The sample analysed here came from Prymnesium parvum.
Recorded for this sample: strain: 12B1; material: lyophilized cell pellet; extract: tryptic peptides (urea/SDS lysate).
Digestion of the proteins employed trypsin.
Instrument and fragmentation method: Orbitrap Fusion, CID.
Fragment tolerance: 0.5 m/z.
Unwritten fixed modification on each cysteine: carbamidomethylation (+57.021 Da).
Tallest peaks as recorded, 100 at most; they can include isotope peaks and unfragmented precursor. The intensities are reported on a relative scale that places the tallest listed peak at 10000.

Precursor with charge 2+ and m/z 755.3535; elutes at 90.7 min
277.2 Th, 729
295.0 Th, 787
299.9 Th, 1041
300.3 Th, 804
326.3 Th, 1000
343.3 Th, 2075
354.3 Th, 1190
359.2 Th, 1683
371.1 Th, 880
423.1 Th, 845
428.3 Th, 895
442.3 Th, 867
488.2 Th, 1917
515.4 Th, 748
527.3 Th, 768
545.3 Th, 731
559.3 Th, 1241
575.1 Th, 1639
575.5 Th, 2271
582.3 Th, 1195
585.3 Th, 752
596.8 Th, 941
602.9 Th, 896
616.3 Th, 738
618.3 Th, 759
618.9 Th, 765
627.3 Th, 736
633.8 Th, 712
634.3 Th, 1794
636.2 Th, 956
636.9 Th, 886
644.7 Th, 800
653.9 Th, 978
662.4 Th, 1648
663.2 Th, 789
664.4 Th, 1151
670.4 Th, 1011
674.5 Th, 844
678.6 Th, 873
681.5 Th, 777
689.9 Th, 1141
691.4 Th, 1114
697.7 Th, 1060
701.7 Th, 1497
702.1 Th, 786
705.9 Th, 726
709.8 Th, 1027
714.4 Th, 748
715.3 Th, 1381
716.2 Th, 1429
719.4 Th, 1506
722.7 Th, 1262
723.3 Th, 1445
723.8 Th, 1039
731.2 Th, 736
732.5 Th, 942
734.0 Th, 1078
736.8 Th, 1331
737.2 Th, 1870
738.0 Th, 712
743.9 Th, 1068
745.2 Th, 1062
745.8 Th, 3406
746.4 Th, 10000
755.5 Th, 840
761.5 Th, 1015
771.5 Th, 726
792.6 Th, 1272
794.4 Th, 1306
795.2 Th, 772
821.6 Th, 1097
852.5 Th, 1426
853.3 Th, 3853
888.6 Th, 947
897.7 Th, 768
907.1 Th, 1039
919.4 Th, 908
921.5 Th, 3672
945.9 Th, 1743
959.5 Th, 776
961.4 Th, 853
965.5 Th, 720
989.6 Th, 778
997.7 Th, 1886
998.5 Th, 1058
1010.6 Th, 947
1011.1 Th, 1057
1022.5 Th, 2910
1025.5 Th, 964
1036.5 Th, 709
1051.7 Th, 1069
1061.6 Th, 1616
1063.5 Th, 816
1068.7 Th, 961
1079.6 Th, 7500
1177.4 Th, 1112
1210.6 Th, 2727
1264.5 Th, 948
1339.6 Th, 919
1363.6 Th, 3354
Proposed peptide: VAEMGTCWSELVK
Confidence: 0.99
Modifications: only the fixed ones
Chemical formula: C65H104N16O21S2
Species: Prymnesium parvum
Neutral mass: 1508.692 Da
Residues the ladder does not order: G5-T6, S9-E10
Fragment ions: y(3) at 359.2 | y(5) at 575.5 | y(6) at 761.5 | y(7) at 921.5 | y(9) at 1079.6 | y(10) at 1210.6 | y(11) at 1339.6 | y(11)++ at 670.4 | y(12)++ at 705.9 | b(3) at 300.3 | b(11) at 1264.5 | b(12) at 1363.6 | b(7)-H2O at 731.2 | b(5) or y(4) at 488.2 | y(8) or b(9) at 1022.5 | prec-H2O++ at 746.4